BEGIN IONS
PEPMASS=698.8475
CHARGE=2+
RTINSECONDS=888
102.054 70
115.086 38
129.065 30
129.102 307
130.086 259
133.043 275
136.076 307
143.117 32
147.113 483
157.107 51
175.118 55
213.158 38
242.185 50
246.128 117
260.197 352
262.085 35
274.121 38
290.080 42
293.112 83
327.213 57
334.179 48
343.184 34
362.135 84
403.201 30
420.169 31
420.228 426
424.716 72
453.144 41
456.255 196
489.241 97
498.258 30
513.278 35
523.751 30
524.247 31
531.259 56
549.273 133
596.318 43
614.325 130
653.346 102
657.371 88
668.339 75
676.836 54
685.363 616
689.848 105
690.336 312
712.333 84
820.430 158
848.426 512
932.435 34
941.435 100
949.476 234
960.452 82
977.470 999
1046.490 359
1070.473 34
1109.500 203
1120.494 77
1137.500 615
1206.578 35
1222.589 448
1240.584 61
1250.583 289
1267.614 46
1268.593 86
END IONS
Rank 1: RAVEGTAYEC[+57.0215]LK
ID confidence: 0.99
Not ruled out: none
Modified residues: carbamidomethylation on C10; Error: -0.9 ppm; Share of listed intensity explained: 88%; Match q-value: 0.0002; Protein match: Large ribosomal subunit protein uL10 (rplJ, Q9KV32); Organism: Vibrio cholerae; Measured neutral mass: 1395.680 Da
Labelled peaks: 102.054 (imm. E), 129.102 (y_1-H2O+), 130.086 (y_1-NH3+), 133.043 (imm. C(cam)), 136.076 (imm. Y), 147.113 (y_1+), 242.185 (y_2-H2O+), 246.128 (int(C[+57.0215]L-CO)), 260.197 (y_2+), 262.085 (int(EC[+57.0215]-CO)), 274.121 (int(C[+57.0215]L)), 290.080 (int(EC[+57.0215])), 293.112 (int(YE)), 327.213 (b_3+), 334.179 (b_7-H2O++), 343.184 (b_7++), 403.201 (y_3-NH3+), 420.228 (y_3+), 424.716 (b_8++), 453.144 (int(YEC[+57.0215])), 456.255 (b_4+), 489.241 (b_9++), 513.278 (b_5+), 531.259 (y_4-H2O+), 549.273 (y_4+), 596.318 (b_6-H2O+), 614.325 (b_6+), 657.371 (a_7+), 668.339 (b_7-NH3+), 685.363 (b_7+), 689.848 (p-H2O++), 690.336 (p-NH3++), 712.333 (y_5+), 820.430 (a_8+), 848.426 (b_8+), 941.435 (y_8+), 949.476 (a_9+), 960.452 (b_9-NH3+), 977.470 (b_9+), 1070.473 (y_9+), 1109.500 (a_10+), 1137.500 (b_10+), 1222.589 (y_11-H2O+), 1240.584 (y_11+), 1250.583 (b_11+)

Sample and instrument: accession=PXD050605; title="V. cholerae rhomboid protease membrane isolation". The sample is from Vibrio cholerae O1 biovar El Tor str. N16961. Experimental condition: strain: N16961; material: membrane fraction; fraction: gel band 10. Cleavage enzyme: trypsin. Instrument of acquisition: Orbitrap Fusion Lumos.